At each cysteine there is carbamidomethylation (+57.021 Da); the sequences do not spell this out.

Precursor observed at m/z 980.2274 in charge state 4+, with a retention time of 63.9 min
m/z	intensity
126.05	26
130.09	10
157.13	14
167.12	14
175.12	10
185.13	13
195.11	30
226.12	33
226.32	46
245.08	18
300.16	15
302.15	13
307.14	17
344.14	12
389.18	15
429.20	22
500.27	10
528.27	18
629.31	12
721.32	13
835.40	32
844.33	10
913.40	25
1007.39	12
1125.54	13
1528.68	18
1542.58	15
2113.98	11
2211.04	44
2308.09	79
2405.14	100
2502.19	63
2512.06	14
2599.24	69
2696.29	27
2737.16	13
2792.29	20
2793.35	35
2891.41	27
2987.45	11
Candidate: ALDEVTSSQPPPPPPPPPPAQEAQESAPRLDGEEVCK, 0.90
Calculated mass: 3916.8789 Da
Mass error: +0.4 ppm
Matched intensity: 72%
Backbone bonds with an ion: 16 of 36
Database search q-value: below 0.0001
Taxon: Rattus norvegicus
Observed mass: 3916.880 Da
Residues whose order the peaks leave open: A1-L2, S7-Q9, P19-D31, G32-V35, C36-K37
Fragment assignments:
y22 2405.14
y21 2308.09
y24 2599.24
y23 2502.19
y20 2211.04
y26 2793.35
internal-QP 226.12
internal-PP 195.11
y25 2696.29
b4 429.20
b5 528.27
internal-DE 245.08
y2 307.14
b3 300.16
y3-NH3 389.18
a2 157.13
b2-H2O 167.12
b2 185.13
y6 721.32
b11 1125.54
internal-DEV 344.14
b6 629.31
y19 2113.98
y28 2987.45
y1-NH3 130.09
a5 500.27

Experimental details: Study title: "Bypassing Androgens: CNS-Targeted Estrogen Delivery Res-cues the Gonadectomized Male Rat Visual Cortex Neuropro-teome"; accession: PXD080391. The sample originates from Rattus norvegicus. Recorded for this sample: strain: Brown Norway; material: visual cortex; treatment: orchiectomy. Digestion: trypsin. Mass spectrometer: Orbitrap Exploris 480.